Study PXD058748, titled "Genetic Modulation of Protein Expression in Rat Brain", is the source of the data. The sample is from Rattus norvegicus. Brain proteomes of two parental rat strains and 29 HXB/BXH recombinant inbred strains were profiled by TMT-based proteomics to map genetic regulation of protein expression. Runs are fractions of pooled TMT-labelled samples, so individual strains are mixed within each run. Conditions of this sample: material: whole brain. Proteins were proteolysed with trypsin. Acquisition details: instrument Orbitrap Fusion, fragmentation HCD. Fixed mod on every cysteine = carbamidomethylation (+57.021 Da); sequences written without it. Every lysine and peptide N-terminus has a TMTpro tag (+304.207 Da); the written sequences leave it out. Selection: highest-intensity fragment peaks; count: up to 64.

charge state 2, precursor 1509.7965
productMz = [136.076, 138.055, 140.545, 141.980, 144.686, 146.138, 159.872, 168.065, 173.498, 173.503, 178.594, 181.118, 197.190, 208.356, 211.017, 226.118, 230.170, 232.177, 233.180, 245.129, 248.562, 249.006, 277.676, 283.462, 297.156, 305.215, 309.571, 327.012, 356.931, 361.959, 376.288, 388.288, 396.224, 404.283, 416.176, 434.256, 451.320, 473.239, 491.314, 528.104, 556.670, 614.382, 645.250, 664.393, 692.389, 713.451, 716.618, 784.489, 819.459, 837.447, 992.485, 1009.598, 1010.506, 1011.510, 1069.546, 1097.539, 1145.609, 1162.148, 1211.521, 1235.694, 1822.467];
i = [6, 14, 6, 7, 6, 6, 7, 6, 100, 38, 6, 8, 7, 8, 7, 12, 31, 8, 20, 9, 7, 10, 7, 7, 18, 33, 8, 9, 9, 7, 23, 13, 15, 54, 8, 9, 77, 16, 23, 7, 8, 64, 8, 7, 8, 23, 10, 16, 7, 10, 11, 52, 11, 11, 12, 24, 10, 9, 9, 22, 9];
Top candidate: VSGGSGSSSSPFLDLTPEPGAAVYK (prob. 90%)
PTMs: only the fixed ones
Explained intensity: 53%
Cleavages seen: 11 of 24
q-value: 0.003
Marked peaks: 451.320 = y1, 614.382 = y2, 713.451 = y3, 784.489 = y4, 1009.598 = y7, 1235.694 = y9, 404.283 = b1, 491.314 = b2, 692.389 = b5, 1010.506 = b9, 1097.539 = b10, 376.288 = a1, 664.393 = a5, 1069.546 = a10, 226.118 = int. PGA, 245.129 = int. PF, 297.156 = int. PGAA, 396.224 = int. PGAAV, 473.239 = int. PFLD, 136.076 = Imm-Y, 305.215 = tag ion, 1011.510 = b9 M+1